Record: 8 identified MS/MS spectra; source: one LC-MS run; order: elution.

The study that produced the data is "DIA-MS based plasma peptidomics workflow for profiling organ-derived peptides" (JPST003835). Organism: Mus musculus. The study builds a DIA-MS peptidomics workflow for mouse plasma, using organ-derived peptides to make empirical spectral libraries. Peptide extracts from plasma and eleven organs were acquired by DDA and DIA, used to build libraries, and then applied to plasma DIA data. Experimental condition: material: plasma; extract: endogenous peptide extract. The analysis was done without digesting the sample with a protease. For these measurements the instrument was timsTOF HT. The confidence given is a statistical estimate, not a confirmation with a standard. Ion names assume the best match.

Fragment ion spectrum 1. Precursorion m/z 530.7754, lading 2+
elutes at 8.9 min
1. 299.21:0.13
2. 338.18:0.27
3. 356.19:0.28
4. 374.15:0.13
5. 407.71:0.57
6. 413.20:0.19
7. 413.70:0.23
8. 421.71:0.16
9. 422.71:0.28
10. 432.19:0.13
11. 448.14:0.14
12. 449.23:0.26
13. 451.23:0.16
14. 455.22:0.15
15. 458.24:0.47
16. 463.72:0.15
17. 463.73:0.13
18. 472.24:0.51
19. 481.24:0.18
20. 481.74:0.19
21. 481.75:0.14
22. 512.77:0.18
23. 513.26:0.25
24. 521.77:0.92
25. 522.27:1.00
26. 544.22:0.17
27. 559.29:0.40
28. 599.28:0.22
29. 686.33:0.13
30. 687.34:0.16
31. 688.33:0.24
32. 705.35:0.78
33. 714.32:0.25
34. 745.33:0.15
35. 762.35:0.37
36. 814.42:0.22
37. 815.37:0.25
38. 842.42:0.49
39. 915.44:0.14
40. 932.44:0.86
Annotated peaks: [(299.21, "b3"), (338.18, "y3-H2O"), (356.19, "y3"), (413.20, "b7-NH3++"), (421.71, "b7++"), (463.72, "b8-NH3++"), (472.24, "b8++"), (521.77, "prec-H2O++"), (522.27, "prec-NH3++"), (544.22, "internal-YNEH"), (559.29, "b5-NH3"), (599.28, "y5"), (687.34, "b6-H2O"), (688.33, "b6-NH3"), (705.35, "b6"), (745.33, "y6-NH3"), (762.35, "y6"), (814.42, "a7"), (842.42, "b7"), (915.44, "y8-NH3"), (932.44, "y8")]
Best hit: KGLYNEHTV (confidence 0.99)
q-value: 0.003
Stretches of unproven order: G2-L3, N5-E6

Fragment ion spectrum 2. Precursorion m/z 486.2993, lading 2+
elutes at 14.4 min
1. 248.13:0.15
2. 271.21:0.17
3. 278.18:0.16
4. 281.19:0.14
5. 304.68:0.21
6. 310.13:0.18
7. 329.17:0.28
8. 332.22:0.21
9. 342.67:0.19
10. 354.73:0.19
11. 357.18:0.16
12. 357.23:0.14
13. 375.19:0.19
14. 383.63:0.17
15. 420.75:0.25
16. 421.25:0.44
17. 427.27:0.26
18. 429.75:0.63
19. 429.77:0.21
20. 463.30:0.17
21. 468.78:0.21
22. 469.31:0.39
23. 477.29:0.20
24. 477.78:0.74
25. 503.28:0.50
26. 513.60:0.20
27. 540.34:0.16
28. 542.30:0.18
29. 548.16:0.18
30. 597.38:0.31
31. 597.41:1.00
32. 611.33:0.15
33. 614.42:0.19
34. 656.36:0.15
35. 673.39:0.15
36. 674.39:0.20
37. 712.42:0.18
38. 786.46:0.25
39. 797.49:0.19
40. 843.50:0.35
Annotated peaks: [(271.21, "a3"), (281.19, "b3-H2O"), (354.73, "b7-NH3++"), (357.18, "y3-H2O"), (375.19, "y3"), (420.75, "b8++"), (427.27, "internal-GIKQ"), (469.31, "b5"), (477.29, "prec-H2O++"), (477.78, "prec-NH3++"), (503.28, "y4"), (597.41, "b6"), (656.36, "y6-NH3"), (673.39, "y6"), (786.46, "y7"), (843.50, "y8")]
Best hit: KGLGIKQDI (confidence 0.99)
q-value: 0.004
Stretches of unproven order: G4-I5, Q7-D8

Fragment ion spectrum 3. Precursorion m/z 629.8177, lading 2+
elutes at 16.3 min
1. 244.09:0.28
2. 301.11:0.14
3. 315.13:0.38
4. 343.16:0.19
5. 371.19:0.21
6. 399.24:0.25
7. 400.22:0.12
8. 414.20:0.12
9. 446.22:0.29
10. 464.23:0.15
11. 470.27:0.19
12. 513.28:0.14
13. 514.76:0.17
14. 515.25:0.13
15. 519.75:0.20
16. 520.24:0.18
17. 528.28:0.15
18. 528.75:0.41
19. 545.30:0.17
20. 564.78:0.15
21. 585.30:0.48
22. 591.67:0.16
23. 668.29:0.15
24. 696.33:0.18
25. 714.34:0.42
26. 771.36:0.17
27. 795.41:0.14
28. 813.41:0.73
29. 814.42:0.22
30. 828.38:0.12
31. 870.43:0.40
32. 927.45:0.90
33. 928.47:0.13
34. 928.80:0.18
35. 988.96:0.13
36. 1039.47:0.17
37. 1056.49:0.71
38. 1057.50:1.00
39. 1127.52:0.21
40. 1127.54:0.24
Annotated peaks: [(244.09, "internal-GGE"), (315.13, "internal-GGEA"), (343.16, "internal-EVGG"), (371.19, "y4-H2O"), (399.24, "b4"), (446.22, "y5"), (464.23, "b10++"), (470.27, "b5"), (519.75, "b11-H2O++"), (520.24, "b11-NH3++"), (528.75, "b11++"), (545.30, "y6"), (585.30, "b6"), (696.33, "b7-H2O"), (714.34, "b7"), (771.36, "y8-H2O"), (795.41, "b8-H2O"), (813.41, "b8"), (870.43, "b9"), (927.45, "b10"), (1039.47, "b11-NH3"), (1056.49, "b11"), (1127.54, "b12")]
Best hit: GKVNADEVGGEAL (confidence 0.99)
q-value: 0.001
Stretches of unproven order: G1-N4

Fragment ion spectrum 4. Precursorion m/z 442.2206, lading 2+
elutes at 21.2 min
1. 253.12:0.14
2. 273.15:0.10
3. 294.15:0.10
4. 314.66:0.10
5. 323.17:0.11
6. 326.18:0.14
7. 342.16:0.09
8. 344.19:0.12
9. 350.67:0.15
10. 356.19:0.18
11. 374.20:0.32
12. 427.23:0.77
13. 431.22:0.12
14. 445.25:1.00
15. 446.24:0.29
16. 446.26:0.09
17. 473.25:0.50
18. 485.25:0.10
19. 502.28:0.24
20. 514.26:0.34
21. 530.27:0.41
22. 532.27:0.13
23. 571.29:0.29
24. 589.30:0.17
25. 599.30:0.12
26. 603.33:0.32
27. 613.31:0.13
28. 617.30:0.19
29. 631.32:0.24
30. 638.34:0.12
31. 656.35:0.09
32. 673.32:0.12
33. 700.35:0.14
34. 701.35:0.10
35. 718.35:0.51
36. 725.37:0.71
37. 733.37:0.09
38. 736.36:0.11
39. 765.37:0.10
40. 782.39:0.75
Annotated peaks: [(253.12, "y2"), (350.67, "b7-H2O++"), (356.19, "b4-H2O"), (374.20, "b4"), (427.23, "b5-H2O"), (445.25, "b5"), (473.25, "internal-SKAW"), (603.33, "a6"), (613.31, "b6-H2O"), (631.32, "b6"), (638.34, "y5"), (718.35, "b7"), (725.37, "y6"), (782.39, "y7")]
Best hit: TGSKAWSF (confidence 0.99)
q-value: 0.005
Stretches of unproven order: none

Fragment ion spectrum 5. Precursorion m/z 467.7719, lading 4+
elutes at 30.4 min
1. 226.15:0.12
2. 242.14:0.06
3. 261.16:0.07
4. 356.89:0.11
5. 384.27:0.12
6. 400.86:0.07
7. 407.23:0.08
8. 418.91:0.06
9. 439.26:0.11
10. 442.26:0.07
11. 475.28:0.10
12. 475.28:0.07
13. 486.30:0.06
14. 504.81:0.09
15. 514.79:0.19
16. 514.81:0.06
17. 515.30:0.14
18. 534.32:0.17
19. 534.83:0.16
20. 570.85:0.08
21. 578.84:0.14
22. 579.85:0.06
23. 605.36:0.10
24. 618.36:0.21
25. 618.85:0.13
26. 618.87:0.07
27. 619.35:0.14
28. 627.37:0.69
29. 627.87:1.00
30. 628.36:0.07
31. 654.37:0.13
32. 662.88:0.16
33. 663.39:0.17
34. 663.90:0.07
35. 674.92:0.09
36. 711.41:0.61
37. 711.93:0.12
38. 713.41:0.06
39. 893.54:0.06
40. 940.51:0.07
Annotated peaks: [(442.26, "y11+++"), (514.79, "y8++"), (578.84, "y9++"), (618.85, "y10-NH3++"), (619.35, "y10-NH3++ isotope"), (627.37, "y10++"), (627.87, "y10++ isotope"), (654.37, "y11-NH3++"), (662.88, "y11++"), (711.41, "y12++"), (893.54, "b9-H2O"), (940.51, "y7-NH3")]
Best hit: SVFLPAPKANNVLRRW (confidence 0.90)
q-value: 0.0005
Stretches of unproven order: S1-L4, A9-W16

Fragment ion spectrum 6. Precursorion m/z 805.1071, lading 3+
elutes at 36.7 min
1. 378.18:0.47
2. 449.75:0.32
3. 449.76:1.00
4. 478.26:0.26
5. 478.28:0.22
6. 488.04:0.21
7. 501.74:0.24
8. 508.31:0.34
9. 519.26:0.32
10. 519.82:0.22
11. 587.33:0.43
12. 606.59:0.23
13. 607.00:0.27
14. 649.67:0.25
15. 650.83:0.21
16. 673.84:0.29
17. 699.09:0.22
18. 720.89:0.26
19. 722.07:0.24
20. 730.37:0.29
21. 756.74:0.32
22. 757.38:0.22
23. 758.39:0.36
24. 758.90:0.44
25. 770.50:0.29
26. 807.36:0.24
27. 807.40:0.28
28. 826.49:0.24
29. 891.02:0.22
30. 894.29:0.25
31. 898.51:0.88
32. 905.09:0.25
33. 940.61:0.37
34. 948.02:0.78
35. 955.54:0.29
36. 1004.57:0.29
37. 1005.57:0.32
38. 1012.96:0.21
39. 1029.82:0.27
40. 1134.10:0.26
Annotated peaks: [(449.76, "y8++"), (478.26, "y9++"), (501.74, "b9-NH3++"), (519.26, "b5"), (587.33, "y5"), (720.89, "b13-H2O++"), (758.39, "b14++"), (758.90, "b14++ isotope"), (826.49, "y15++"), (898.51, "y8"), (948.02, "y17++"), (955.54, "y9"), (1004.57, "y18++"), (1134.10, "b21++")]
Best hit: SGNFIDQTRVLNLGPITRQGVQ (confidence 0.90)
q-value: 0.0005
Stretches of unproven order: S1-F4, D6-Q7, T8-L13, P15-T17, R18-V21

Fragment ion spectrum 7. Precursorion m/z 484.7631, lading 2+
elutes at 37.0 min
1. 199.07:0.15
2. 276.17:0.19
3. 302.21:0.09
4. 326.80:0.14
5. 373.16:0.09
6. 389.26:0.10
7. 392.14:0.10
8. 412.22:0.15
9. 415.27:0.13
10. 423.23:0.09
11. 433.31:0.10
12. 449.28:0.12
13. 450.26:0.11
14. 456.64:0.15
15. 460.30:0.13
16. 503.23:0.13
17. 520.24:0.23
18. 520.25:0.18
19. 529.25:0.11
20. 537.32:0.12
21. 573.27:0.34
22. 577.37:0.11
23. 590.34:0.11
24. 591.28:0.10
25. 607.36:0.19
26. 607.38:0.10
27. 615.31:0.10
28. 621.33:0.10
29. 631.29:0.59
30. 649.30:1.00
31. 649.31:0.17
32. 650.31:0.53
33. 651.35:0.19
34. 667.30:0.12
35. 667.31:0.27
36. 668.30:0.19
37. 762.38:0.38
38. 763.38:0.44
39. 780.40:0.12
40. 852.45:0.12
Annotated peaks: [(302.21, "y3"), (389.26, "internal-KFL"), (392.14, "b3"), (449.28, "y4"), (520.24, "b4"), (577.37, "y5"), (649.30, "b5-H2O"), (667.31, "b5"), (762.38, "b6-H2O"), (780.40, "b6")]
Best hit: EDFKFLAV (confidence 0.90)
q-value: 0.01
Stretches of unproven order: E1-F3, A7-V8

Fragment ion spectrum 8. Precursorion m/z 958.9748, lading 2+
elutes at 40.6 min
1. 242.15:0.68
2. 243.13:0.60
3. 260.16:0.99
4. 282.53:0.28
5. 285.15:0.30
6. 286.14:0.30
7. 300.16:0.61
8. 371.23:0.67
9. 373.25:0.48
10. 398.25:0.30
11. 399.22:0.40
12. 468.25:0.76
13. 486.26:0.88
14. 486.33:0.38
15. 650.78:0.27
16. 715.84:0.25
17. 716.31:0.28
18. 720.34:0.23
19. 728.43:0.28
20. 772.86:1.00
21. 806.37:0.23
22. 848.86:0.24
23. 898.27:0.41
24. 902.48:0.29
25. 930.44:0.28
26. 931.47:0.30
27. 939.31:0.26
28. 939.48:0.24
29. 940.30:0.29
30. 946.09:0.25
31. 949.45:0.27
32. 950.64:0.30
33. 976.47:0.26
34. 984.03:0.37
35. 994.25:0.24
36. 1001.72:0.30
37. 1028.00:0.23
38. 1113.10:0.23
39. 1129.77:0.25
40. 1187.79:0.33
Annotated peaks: [(243.13, "y2-NH3"), (260.16, "y2"), (286.14, "internal-DAV"), (300.16, "b3"), (371.23, "a4"), (373.25, "y3"), (399.22, "b4"), (468.25, "b5-H2O"), (486.26, "b5"), (486.33, "y4"), (728.43, "y7")]
Best hit: IDAVSPTDSESSAGNILQL (confidence 0.90)
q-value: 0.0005
Stretches of unproven order: I1-A3, P6-S12, A13-N15, Q18-L19